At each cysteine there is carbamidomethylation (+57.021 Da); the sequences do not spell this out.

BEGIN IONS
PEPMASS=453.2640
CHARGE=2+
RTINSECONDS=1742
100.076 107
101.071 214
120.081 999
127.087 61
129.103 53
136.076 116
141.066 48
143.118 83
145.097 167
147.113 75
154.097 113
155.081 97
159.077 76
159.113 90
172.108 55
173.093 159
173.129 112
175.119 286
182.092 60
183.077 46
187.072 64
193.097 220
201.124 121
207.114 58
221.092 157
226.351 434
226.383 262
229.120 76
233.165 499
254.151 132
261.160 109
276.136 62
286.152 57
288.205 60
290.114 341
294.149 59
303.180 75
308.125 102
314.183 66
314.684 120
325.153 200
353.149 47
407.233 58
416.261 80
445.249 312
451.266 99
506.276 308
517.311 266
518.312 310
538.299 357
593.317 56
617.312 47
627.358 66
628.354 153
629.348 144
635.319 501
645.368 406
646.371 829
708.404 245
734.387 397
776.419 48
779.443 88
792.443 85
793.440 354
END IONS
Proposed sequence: LFQTIQR [99%]
Modifications: none
Molecular formula: C41H68N12O11
Monoisotopic mass: 904.5131 Da
Bond coverage: 6 of 6
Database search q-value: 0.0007
Source protein: Protein furry homolog-like (FRYL, O94915)
Position in protein: 2713-2719
Order not fixed by the main ion series: none
Marked peaks: y1 at 175.119; y2 at 303.180; y3 at 416.261; y4 at 517.311; y5 at 645.368; y6 at 792.443; b2 at 261.160; y2-NH3 at 286.152; y5-H2O at 627.358; y5-H2O++ at 314.183; a2 at 233.165; imm. Q at 101.071; imm. F at 120.081

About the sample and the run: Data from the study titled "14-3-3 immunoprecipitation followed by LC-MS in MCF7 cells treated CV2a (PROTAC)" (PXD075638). The origin of the sample is Homo sapiens. Sample conditions: strain: MCF7; material: cells; extract: pan-14-3-3 immunoprecipitation. The enzyme used for digestion was trypsin. The peptide ions were fragmented by HCD; the mass spectrometer was Orbitrap Exploris 480.